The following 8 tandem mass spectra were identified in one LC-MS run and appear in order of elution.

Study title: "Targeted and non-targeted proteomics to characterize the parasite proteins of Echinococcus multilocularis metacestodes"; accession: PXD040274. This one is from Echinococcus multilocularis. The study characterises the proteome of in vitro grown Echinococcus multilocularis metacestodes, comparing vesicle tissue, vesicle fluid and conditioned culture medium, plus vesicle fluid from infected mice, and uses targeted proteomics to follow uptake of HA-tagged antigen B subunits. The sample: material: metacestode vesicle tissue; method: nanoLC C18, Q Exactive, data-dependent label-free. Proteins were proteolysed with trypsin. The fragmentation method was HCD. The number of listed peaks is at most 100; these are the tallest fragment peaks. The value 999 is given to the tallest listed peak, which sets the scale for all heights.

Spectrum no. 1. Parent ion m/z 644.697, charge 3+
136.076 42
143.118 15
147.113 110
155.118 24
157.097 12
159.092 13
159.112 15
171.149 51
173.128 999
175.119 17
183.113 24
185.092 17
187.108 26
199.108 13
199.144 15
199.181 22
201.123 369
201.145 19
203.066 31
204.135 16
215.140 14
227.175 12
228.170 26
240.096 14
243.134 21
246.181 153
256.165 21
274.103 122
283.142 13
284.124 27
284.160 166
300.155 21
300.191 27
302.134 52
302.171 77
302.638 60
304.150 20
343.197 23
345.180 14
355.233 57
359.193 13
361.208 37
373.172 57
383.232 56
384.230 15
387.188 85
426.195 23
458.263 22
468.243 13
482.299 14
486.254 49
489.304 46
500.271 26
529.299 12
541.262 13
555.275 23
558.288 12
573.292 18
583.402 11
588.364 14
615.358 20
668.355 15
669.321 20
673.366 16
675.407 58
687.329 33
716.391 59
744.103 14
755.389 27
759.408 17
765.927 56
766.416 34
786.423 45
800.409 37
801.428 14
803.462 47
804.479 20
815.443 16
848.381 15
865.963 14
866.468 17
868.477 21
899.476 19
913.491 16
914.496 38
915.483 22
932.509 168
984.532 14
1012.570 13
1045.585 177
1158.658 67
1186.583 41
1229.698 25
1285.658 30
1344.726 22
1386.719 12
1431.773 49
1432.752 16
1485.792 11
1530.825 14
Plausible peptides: {"SLTVVSDALIEQSVKDVK with an M+1 precursor": "99%"}
Annotation:
147.113  y1
159.112  internal VS-28
171.149  internal VV-28
173.128  a2
183.113  b2-18
187.108  internal VS
199.144  internal VV
199.181  internal LI-28
201.123  b2
203.066  internal SD
215.140  internal LT
227.175  internal LI
228.170  y2-18
243.134  internal IE
246.181  y2
274.103  internal SDA
284.124  internal VSD-18
284.160  b3-18
300.155  internal DAL
300.191  internal TVV
302.134  internal VSD
302.171  b3
343.197  y3-18
361.208  y3
373.172  internal VSDA
383.232  b4-18
387.188  internal SDAL
482.299  b5-18
489.304  y4
588.364  y5
615.358  y11(2+)
675.407  y6
716.391  y13(2+)
755.389  b8-18
765.927  y14(2+)
786.423  y7-17
803.462  y7
815.443  y15(2+)
865.963  y16(2+)
866.468  y16(2+) iso1
868.477  b9-18
914.496  y8-18
915.483  y8-17
932.509  y8
1045.585  y9
1158.658  y10
1229.698  y11
1344.726  y12
1431.773  y13
1530.825  y14

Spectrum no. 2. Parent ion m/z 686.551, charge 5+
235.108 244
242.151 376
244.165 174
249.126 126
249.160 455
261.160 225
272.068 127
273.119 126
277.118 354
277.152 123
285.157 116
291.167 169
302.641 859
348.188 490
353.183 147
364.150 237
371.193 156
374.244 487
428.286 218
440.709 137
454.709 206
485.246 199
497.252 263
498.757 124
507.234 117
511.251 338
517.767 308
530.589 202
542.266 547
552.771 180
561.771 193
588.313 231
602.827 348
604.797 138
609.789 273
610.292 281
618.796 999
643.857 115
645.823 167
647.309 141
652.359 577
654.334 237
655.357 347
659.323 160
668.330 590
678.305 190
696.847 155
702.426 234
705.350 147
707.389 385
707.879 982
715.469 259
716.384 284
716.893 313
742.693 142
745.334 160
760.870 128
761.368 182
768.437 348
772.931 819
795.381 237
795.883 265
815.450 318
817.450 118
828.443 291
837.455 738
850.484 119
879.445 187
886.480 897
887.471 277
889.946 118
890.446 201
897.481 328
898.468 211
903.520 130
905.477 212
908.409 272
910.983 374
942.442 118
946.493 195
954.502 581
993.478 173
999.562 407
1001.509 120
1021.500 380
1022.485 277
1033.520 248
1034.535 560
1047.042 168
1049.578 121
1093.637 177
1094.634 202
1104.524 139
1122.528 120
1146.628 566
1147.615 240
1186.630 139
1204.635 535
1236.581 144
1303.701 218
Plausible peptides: {"DKDRETYITNVGQSFEIQVGLHELLGHGSGK with an M+1 precursor": "99%"}
Annotation:
235.108  internal SF
242.151  internal IQ
249.126  b4-18(2+)
249.160  internal YI-28
273.119  internal GQS
277.118  internal FE
277.152  internal YI
285.157  internal VGQ
291.167  y3
348.188  y4
353.183  internal EIQ-18
364.150  internal SFE
371.193  internal EIQ
454.709  b7(2+)
485.246  y5
497.252  b4-18
511.251  b8(2+)
517.767  y10(2+)
542.266  y6
552.771  b9-18(2+)
561.771  b9(2+)
602.827  y12(2+)
609.789  b10-18(2+)
610.292  b10-17(2+)
618.796  b10(2+)
652.359  y13(2+)
655.357  y7
659.323  b11-18(2+)
668.330  b11(2+)
696.847  b12(2+)
707.389  y14-18(2+)
707.879  y14-17(2+)
716.384  y14(2+)
760.870  b13(2+)
761.368  b13(2+) iso1
768.437  y8
772.931  y15(2+)
795.381  b14-18(2+)
795.883  b14-17(2+)
828.443  y16-18(2+)
837.455  y16(2+)
897.481  y9
908.409  b7
910.983  y17(2+)
942.442  b16(2+)
954.502  y18(2+)
1021.500  b8
1034.535  y10
1047.042  y20(2+)
1104.524  b9-18
1122.528  b9
1147.615  y11
1186.630  y12-18
1204.635  y12
1236.581  b10
1303.701  y13

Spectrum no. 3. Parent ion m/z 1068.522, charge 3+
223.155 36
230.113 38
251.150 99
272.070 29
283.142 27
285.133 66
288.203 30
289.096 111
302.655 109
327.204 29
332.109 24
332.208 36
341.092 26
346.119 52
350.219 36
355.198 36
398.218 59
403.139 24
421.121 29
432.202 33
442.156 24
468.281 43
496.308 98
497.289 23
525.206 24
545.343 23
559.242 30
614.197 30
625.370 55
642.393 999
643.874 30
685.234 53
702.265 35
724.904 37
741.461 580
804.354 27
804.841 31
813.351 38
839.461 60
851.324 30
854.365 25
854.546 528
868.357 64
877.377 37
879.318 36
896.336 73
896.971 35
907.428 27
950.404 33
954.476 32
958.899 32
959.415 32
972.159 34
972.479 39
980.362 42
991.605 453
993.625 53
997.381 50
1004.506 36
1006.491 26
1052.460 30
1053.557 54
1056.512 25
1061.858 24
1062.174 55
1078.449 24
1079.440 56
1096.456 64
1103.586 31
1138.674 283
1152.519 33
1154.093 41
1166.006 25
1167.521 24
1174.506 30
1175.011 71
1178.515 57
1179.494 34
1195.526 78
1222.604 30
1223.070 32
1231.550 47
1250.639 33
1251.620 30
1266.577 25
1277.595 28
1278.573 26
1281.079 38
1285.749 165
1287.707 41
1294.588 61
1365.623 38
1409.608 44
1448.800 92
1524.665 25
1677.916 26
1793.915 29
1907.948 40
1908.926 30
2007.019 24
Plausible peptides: {"C[Carbamidomethyl]QGGNNAGHTVVVDDTQYFFHLVPSGIIR with an M+2 precursor": "99%"}
Annotation:
223.155  internal HL-28
230.113  internal TQ
251.150  internal HL
272.070  b2-17
285.133  internal FH
288.203  y2
289.096  b2
332.109  internal DDT
346.119  b3
350.219  internal HLV
355.198  internal PSGI
398.218  internal FHL
403.139  b4
432.202  internal FFH
468.281  internal PSGII
496.308  y9(2+)
497.289  internal FHLV
545.343  y5
614.197  b6-17
625.370  y6-17
642.393  y6
685.234  b7-17
702.265  b7
724.904  y12(2+)
741.461  y7
804.354  b16-18(2+)
804.841  b16-17(2+)
813.351  b16(2+)
839.461  y14(2+)
854.546  y8
877.377  b17(2+)
879.318  b9-17
896.336  b9
896.971  y15(2+)
950.404  b18-17(2+)
954.476  y16(2+)
958.899  b18(2+)
980.362  b10-17
991.605  y9
997.381  b10
1053.557  y18(2+)
1061.858  precursor-18(3+)
1062.174  precursor-17(3+)
1078.449  b11-18
1079.440  b11-17
1096.456  b11
1138.674  y10
1166.006  b21-17(2+)
1174.506  b21(2+)
1175.011  b21(2+) iso1
1178.515  b12-17
1195.526  b12
1250.639  y22(2+)
1285.749  y11
1294.588  b13
1409.608  b14
1448.800  y12
1524.665  b15
1677.916  y14
1907.948  y16
2007.019  y17

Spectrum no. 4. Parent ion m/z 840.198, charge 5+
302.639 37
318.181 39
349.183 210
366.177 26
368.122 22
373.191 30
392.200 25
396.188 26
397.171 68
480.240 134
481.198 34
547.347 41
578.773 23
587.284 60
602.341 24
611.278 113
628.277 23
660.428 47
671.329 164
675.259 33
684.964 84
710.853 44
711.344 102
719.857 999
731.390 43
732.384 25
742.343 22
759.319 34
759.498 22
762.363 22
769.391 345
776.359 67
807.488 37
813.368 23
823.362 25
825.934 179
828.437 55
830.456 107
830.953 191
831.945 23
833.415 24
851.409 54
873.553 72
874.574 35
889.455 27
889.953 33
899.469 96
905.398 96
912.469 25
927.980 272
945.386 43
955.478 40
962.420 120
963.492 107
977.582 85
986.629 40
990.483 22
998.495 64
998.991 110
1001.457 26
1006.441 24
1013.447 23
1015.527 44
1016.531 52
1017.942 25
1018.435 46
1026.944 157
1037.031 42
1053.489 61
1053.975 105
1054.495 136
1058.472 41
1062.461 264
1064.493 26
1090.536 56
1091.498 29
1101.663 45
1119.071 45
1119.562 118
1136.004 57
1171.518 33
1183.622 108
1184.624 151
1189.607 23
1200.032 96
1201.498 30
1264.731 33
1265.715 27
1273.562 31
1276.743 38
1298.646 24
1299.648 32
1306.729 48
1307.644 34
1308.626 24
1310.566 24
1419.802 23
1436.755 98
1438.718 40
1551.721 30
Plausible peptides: {"IHDDFMWLHDQLEENEAFAGFIVPPAPPRPDFDSSR with an M+1 precursor": "99%"}
Annotation:
318.181  internal GFI
349.183  y3
366.177  b3
368.122  internal HDD
480.240  y13(3+)
481.198  b4
578.773  y10-17(2+)
587.284  y10(2+)
611.278  y5
628.277  b5
671.329  y12(2+)
684.964  b16(3+)
710.853  y13-18(2+)
711.344  y13-17(2+)
719.857  y13(2+)
759.319  b6
769.391  y14(2+)
776.359  b12(2+)
823.362  y7
825.934  y15(2+)
899.469  y16(2+)
905.398  b14(2+)
927.980  y17(2+)
945.386  b7
962.420  b15(2+)
963.492  y18(2+)
1017.942  b16-18(2+)
1018.435  b16-17(2+)
1026.944  b16(2+)
1037.031  y19(2+)
1058.472  b8
1062.461  b17(2+)
1136.004  b18(2+)
1171.518  b19(2+)
1200.032  b20(2+)
1273.562  b21(2+)
1310.566  b10
1438.718  y13
1551.721  b12

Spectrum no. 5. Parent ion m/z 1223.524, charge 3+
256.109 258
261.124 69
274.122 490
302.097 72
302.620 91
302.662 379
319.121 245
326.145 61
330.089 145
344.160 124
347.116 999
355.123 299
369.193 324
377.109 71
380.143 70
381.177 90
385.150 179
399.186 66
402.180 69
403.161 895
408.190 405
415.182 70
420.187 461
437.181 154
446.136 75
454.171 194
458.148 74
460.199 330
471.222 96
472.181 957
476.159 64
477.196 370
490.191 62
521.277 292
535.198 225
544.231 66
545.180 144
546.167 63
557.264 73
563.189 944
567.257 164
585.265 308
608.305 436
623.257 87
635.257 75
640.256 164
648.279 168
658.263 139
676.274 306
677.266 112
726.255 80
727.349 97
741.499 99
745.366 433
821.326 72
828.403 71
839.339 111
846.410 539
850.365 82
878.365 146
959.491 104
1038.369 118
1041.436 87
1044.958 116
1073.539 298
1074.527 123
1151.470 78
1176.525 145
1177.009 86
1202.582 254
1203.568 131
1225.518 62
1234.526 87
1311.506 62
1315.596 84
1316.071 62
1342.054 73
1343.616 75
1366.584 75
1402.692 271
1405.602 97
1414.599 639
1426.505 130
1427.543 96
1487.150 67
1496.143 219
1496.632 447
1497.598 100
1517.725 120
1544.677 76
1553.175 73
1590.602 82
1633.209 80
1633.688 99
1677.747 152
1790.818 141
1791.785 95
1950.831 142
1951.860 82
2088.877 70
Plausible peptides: {"SEWC[Carbamidomethyl]IYPTYDYTHC[Carbamidomethyl]LC[Carbamidomethyl]DSIENITHSLC[Carbamidomethyl]TK with an M+2 precursor": "95%"}
Annotation:
261.124  internal YP
274.122  internal C[Carbamidomethyl]I
319.121  internal WC[Carbamidomethyl]-28
326.145  internal THS
347.116  internal WC[Carbamidomethyl]
380.143  internal TYD
385.150  b3-18
403.161  b3
408.190  y3
437.181  internal C[Carbamidomethyl]IY
458.148  internal EWC[Carbamidomethyl]-18
460.199  internal WC[Carbamidomethyl]I
476.159  internal EWC[Carbamidomethyl]
477.196  internal PTYD
521.277  y4
535.198  a4
545.180  b4-18
563.189  b4
608.305  y5
640.256  internal PTYDY
648.279  a5
658.263  b5-18
676.274  b5
727.349  y6-18
745.366  y6
821.326  b6-18
828.403  y7-18
839.339  b6
846.410  y7
959.491  y8
1073.539  y9
1176.525  y19(2+)
1202.582  y10
1225.518  y20-17(2+)
1402.692  y12
1405.602  y23-18(2+)
1414.599  y23(2+)
1487.150  y24-18(2+)
1496.143  y24(2+)
1496.632  y24(2+) iso1
1517.725  y13
1677.747  y14
1790.818  y15

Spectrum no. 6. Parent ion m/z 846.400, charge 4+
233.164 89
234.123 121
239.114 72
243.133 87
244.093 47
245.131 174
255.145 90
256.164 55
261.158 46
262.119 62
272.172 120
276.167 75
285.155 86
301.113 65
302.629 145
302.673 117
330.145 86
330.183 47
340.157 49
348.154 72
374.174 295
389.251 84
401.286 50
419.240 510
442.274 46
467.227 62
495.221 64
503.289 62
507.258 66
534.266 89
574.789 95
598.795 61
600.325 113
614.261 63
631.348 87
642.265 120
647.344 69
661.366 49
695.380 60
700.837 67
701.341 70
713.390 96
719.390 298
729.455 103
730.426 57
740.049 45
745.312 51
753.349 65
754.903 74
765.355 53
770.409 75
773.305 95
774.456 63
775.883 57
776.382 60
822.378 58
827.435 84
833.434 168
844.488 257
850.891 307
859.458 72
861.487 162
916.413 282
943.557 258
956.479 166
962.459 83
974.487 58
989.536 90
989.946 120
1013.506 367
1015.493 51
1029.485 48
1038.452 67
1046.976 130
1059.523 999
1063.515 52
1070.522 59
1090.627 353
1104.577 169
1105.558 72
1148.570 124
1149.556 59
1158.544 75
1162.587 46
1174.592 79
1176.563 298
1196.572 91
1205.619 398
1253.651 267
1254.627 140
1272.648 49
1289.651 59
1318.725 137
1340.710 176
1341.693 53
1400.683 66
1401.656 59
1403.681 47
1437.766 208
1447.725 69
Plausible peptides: {"FITHTLGGEGYLNFMGNEFGHPEWLDFPR with an M+1 precursor": "99%"}
Annotation:
233.164  a2
234.123  internal NF-28
239.114  internal TH
244.093  internal NE
255.145  y2-17
261.158  b2
262.119  internal NF
272.172  y2
301.113  internal GNE
419.240  y3
507.258  b10(2+)
534.266  y4
598.795  y9(2+)
600.325  b5
647.344  y5
695.380  b6-18
700.837  y11(2+)
701.341  y11(2+) iso1
713.390  b6
765.355  y12(2+)
770.409  b7
775.883  b14(2+)
776.382  b14(2+) iso1
822.378  y13(2+)
827.435  b8
833.434  y6
850.891  y14(2+)
916.413  y15(2+)
956.479  b9
962.459  y7
989.946  y16(2+)
1013.506  b10
1038.452  y17-17(2+)
1046.976  y17(2+)
1059.523  y8
1148.570  a11
1158.544  b11-18
1176.563  b11
1196.572  y9
1289.651  b12
1400.683  y11
1403.681  b13

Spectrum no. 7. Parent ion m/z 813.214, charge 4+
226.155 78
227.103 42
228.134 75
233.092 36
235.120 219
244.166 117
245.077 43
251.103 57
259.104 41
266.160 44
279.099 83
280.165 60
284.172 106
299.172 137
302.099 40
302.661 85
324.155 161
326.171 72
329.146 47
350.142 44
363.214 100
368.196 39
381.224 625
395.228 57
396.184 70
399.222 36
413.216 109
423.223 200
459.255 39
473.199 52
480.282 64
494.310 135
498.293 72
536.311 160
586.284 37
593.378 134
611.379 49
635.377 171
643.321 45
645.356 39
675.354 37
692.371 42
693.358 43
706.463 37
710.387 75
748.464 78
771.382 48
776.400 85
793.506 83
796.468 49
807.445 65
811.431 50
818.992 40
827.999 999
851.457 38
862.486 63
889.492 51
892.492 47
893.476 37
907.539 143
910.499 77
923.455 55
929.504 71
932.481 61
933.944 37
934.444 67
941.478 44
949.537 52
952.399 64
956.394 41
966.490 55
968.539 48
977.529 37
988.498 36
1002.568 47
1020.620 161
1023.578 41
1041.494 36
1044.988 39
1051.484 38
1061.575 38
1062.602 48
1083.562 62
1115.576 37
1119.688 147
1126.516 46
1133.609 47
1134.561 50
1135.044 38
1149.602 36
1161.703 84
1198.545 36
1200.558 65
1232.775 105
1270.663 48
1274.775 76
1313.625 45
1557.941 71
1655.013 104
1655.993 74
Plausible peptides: {"GQLNPSITVIGSNVDVPPEVIVLNSIVLPHK with an M+1 precursor": "98%"}
Annotation:
227.103  internal PE
228.134  internal LN
235.120  internal PH
259.104  internal GSN
266.160  y2-18
284.172  y2
299.172  b3
324.155  internal PPE
326.171  internal PEV
329.146  internal NVD
363.214  y3-18
381.224  y3
396.184  b4-17
399.222  internal PSIT
413.216  b4
423.223  internal VPPE
494.310  y4
498.293  internal PSITV
536.311  internal PPEVI
593.378  y5
611.379  internal PSITVI
635.377  internal PPEVIV
692.371  b7-18
693.358  b7-17
706.463  y6
710.387  b7
811.431  b8
818.992  y15-18(2+)
827.999  y15(2+)
892.492  b9-18
893.476  b9-17
907.539  y8
910.499  b9
1020.620  y9
1023.578  b10
1062.602  b11-18
1119.688  y10
1232.775  y11
1557.941  y14

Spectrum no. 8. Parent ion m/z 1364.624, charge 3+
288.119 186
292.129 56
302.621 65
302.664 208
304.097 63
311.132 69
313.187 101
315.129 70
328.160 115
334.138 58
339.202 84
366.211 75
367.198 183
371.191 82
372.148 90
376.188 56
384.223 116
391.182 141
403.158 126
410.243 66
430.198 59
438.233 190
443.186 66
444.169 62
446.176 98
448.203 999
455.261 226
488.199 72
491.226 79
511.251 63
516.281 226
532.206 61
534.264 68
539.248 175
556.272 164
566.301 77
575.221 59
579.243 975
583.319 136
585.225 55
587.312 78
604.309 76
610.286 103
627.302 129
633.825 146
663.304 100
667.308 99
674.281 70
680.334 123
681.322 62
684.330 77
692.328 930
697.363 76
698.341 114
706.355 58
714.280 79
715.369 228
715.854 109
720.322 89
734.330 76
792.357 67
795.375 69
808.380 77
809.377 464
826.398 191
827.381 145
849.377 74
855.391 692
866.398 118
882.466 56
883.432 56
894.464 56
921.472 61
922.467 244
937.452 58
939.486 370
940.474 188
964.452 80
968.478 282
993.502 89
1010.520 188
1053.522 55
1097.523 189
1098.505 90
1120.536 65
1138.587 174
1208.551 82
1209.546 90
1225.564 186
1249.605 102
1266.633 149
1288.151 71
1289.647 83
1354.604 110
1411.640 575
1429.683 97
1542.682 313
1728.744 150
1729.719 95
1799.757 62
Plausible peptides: {"QAALAQNEIAQQYLFDASEAEAWMGEQELYLMGDEK with an M+1 precursor": "99%"}
Annotation:
288.119  internal ASE
292.129  internal QY
304.097  internal MGD
313.187  internal LAQ
315.129  internal GEQ
328.160  internal AQQ
334.138  internal FDA
366.211  b4-18
367.198  b4-17
371.191  internal QEL
372.148  internal QNE
376.188  internal LFD
384.223  b4
391.182  y3
430.198  y4-18
438.233  b5-17
443.186  internal AQNE
444.169  internal GEQE
448.203  y4
455.261  b5
491.226  internal AQQY
539.248  internal YLFD
566.301  b6-17
579.243  y5
583.319  b6
680.334  b7-17
692.328  y6
697.363  b7
809.377  b8-17
826.398  b8
855.391  y7
921.472  b9-18
922.467  b9-17
939.486  b9
968.478  y8
993.502  b10-17
1010.520  b10
1097.523  y9
1138.587  b11
1208.551  y10-17
1209.546  y10-17 iso1
1225.564  y10
1249.605  b12-17
1266.633  b12
1354.604  y11
1411.640  y12
1542.682  y13
1728.744  y14